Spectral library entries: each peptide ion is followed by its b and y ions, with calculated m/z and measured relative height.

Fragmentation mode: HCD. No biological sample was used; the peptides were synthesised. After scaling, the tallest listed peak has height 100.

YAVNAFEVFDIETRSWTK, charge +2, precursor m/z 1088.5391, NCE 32
147.1128 23 y(1)
235.1077 71 b(2)
248.1605 13 y(2)
334.1761 15 b(3)
448.2191 22 b(4)
519.2562 21 b(5)
778.4206 25 y(6)
907.4632 27 y(7)
921.9547 31 y(15)^2+
971.4889 25 y(16)^2+
1007.0074 23 y(17)^2+
1020.5472 59 y(8)
1135.5742 57 y(9)
1282.6426 100 y(10)
1381.7111 62 y(11)
1510.7537 60 y(12)
1657.8220 72 y(13)
1728.8591 20 y(14)
1842.9021 21 y(15)

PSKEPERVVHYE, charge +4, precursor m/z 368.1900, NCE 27
148.0604 59 y(1)
157.0972 17 b(3)^2+
185.0921 14 b(2)
221.6185 33 b(4)^2+
270.1448 2 b(5)^2+
275.4802 2 b(7)^3+
308.5030 1 b(8)^3+
311.1237 71 y(2)
313.1870 15 b(3)
323.6634 1 y(5)^2+
334.6661 1 b(6)^2+
341.5258 2 b(9)^3+
343.5102 26 y(8)^3+
387.2121 71 b(10)^3+
401.7140 9 y(6)^2+
412.7167 7 b(7)^2+
429.2227 11 y(10)^3+
441.5666 8 b(11)^3+
442.2296 19 b(4)
448.1827 8 y(3)
458.2334 76 y(11)^3+
462.2509 18 b(8)^2+
466.2352 12 y(7)^2+
511.7851 66 b(9)^2+
514.7616 100 y(8)^2+
547.2511 2 y(4)
579.2829 31 y(9)^2+
580.3146 45 b(10)^2+
643.3304 3 y(10)^2+
646.3195 2 y(5)
802.4206 1 y(6)
824.4261 1 b(7)
923.4945 2 b(8)
931.4632 1 y(7)
1022.5629 5 b(9)
1028.5160 1 y(8)

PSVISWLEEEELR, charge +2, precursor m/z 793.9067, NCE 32
175.1190 6 y(1)
185.0921 28 b(2)
284.1605 57 b(3)
288.2030 11 y(2)
397.2445 11 b(4)
417.2456 4 y(3)
484.2766 6 b(5)
546.2882 7 y(4)
552.2720 1 y(8)^2+
652.3301 5 y(10)^2+
670.3559 2 b(6)
675.3308 11 y(5)
783.4399 1 b(7)
804.3734 27 y(6)
917.4575 39 y(7)
1103.5367 38 y(8)
1190.5688 100 y(9)
1303.6528 44 y(10)
1402.7213 12 y(11)
1489.7533 15 y(12)

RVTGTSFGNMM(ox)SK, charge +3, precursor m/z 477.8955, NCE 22
147.1128 2 y(1)
234.1448 3 y(2)
301.6665 2 b(6)^2+
313.6355 2 y(5)^2+
342.1462 9 y(6)^2+
375.2007 2 b(7)^2+
381.1802 8 y(3)
403.7114 3 b(8)^2+
414.2459 7 b(4)
415.6804 29 y(7)^2+
512.2207 17 y(4)
515.2936 24 b(5)
526.2531 2 b(10)^2+
602.3256 82 b(6)
626.2637 24 y(5)
643.2868 2 b(12)^2+
683.2851 100 y(6)
749.3940 11 b(7)
806.4155 5 b(8)
830.3535 16 y(7)
917.3856 5 y(8)
920.4584 2 b(9)

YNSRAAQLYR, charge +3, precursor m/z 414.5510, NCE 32
175.1190 29 y(1)
261.1270 12 b(4)^2+
278.1135 3 b(2)
338.1823 14 y(2)
439.2538 3 y(7)^2+
451.2664 15 y(3)
482.7698 46 y(8)^2+
521.2466 1 b(4)
539.7913 100 y(9)^2+
579.3250 7 y(4)
592.2838 1 b(5)
650.3621 6 y(5)
663.3209 4 b(6)
721.3992 13 y(6)
791.3795 3 b(7)
904.4636 3 b(8)

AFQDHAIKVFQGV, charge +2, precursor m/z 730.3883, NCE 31
118.0863 10 y(1)
175.1077 9 y(2)
219.1128 25 b(2)
303.1663 38 y(3)
347.1714 10 b(3)
450.2347 24 y(4)
456.2403 4 b(8)^2+
462.1983 10 b(4)
499.7927 18 y(9)^2+
505.7745 11 b(9)^2+
557.3062 11 y(10)^2+
579.3087 11 b(10)^2+
599.2573 36 b(5)
621.3355 23 y(11)^2+
643.3380 34 b(11)^2+
670.2944 82 b(6)
671.8488 9 b(12)^2+
677.3981 36 y(6)
694.8697 15 y(12)^2+
783.3784 100 b(7)
790.4822 24 y(7)
861.5193 31 y(8)
911.4734 27 b(8)
998.5782 21 y(9)
1010.5418 30 b(9)
1113.6051 17 y(10)
1157.6102 29 b(10)
1285.6688 3 b(11)

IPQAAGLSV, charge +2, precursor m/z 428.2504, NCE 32
118.0863 100 y(1)
205.1183 99 y(2)
211.1441 13 b(2)
339.2027 12 b(3)
410.2398 21 b(4)
481.2769 18 b(5)
538.2984 85 b(6)
651.3824 20 b(7)
738.4145 6 b(8)

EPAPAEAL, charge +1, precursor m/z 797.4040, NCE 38
132.1019 12 y(1)
203.1390 9 y(2)
227.1026 7 b(2)
298.1397 100 b(3)
332.1816 3 y(3)
395.1925 4 b(4)
403.2187 2 y(4)
466.2296 2 b(5)
500.2715 15 y(5)
571.3086 1 y(6)
595.2722 1 b(6)
666.3093 1 b(7)
668.3614 1 y(7)

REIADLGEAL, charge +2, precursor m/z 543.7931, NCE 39
132.1019 47 y(1)
203.1390 33 y(2)
286.1510 3 b(2)
349.6952 2 b(6)^2+
399.2350 5 b(3)
470.2722 8 b(4)
585.2991 100 b(5)
698.3832 19 b(6)
755.4046 62 b(7)
884.4472 73 b(8)
955.4843 11 b(9)

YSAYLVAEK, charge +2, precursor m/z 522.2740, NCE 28
147.1128 7 y(1)
251.1026 46 b(2)
276.1554 7 y(2)
280.1761 1 y(5)^2+
322.1397 11 b(3)
347.1925 30 y(3)
361.7078 2 y(6)^2+
397.2263 1 y(7)^2+
440.7424 1 y(8)^2+
446.2609 26 y(4)
485.2031 2 b(4)
559.3450 34 y(5)
598.2871 1 b(5)
697.3555 1 b(6)
722.4083 47 y(6)
793.4454 100 y(7)
880.4775 81 y(8)

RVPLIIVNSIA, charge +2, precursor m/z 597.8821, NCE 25
203.1390 19 y(2)
256.1768 6 b(2)
290.1711 3 y(3)
346.7445 16 b(6)^2+
396.2787 59 b(7)^2+
404.2140 5 y(4)
453.3002 29 b(8)^2+
466.3136 6 b(4)
496.8162 100 b(9)^2+
503.2824 7 y(5)
553.3582 4 b(10)^2+
579.3977 36 b(5)
692.4818 67 b(6)
791.5502 46 b(7)
905.5931 21 b(8)
992.6251 58 b(9)

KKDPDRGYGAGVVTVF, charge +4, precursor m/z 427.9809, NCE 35
129.1022 24 b(2)^2+
157.0972 1 b(4)^3+
166.0863 100 y(1)
186.6157 1 b(3)^2+
257.1972 4 b(2)
265.1547 5 y(2)
363.5210 1 b(10)^3+
372.2242 8 b(3)
382.5281 1 b(11)^3+
399.2169 1 b(7)^2+
480.7485 1 b(8)^2+
482.2563 3 b(14)^3+
509.2592 3 b(9)^2+
544.7778 6 b(10)^2+
573.2885 54 b(11)^2+
584.3038 1 b(5)
622.8228 67 b(12)^2+
672.3569 14 b(13)^2+
722.8808 3 b(14)^2+
740.4050 1 b(6)
1017.5112 1 b(9)
1088.5483 1 b(10)
1145.5698 3 b(11)
1244.6382 1 b(12)